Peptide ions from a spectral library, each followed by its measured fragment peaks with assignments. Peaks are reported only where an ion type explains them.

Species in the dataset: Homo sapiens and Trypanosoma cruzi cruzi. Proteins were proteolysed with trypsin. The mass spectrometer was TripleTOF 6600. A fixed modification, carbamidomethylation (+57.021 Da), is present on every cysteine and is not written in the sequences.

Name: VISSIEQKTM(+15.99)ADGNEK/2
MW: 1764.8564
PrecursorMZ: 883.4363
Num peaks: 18
147.111 33 y1
185.164 25 a2
300.189 41 b3
369.211 75 b4-18
447.224 100 y4
482.298 25 b5-18
562.242 42 y5
633.297 50 y6
777.358 67 y14^2
780.313 33 y7
874.437 42 precursor-18^2
881.369 100 y8
1009.476 82 y9
1137.523 62 y10
1202.563 33 y11-64
1266.557 100 y11
1379.660 49 y12
1466.680 25 y13
Probability correct: 99%